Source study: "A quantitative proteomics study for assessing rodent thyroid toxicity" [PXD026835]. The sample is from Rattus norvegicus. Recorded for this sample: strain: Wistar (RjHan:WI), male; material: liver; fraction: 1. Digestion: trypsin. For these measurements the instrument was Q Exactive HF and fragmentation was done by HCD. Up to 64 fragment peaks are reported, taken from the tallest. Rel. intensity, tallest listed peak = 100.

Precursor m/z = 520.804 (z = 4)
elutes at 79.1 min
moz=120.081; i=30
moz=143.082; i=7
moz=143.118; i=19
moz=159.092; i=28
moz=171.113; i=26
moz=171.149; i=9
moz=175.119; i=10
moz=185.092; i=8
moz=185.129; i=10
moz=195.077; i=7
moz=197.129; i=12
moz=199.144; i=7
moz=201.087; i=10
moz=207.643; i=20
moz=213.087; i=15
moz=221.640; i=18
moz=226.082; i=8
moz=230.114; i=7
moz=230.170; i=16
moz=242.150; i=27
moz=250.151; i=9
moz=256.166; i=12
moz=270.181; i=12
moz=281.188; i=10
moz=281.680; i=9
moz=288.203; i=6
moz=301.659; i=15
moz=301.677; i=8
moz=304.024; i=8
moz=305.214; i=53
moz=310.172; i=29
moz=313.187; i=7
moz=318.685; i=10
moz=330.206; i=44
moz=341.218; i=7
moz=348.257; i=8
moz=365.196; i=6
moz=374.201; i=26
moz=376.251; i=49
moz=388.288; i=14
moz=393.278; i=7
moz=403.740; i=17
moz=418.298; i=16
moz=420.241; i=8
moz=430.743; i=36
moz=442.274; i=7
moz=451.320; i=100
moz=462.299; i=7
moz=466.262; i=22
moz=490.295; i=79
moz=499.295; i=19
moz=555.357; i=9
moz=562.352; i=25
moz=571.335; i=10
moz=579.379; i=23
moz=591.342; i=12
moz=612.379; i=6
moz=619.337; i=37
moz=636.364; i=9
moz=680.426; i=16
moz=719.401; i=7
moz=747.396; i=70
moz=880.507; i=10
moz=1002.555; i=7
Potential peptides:
1. (+304.21)-ANEQLAAVVAETQK(+304.21) (prob. 0.99)
Mods: a TMTpro tag on the N-terminus and a TMTpro tag on K14 | Formula: C78[13C]14H156N20[15N]4O29 | Calculated mass: 2079.1821 Da | Share of listed intensity explained: 48% | Backbone bonds with an ion: 9 of 13 | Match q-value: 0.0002 | Observed mass: 2079.187 Da
Annotation: 451.320: y1, 490.295: b2, 747.396: b4, 305.214: cleaved tag, 376.251: b1, 619.337: b3, 242.150: internal-AAV, 562.352: y2-NH3, 579.379: y2, 680.426: y3, 256.166: internal-LAA, 591.342: a3, 270.181: internal-AVV, 880.507: y5, 281.680: y2-NH3^2, 348.257: a1, 313.187: internal-QLA, 1002.555: b7, 341.218: internal-AAVV, 462.299: a2, 719.401: a4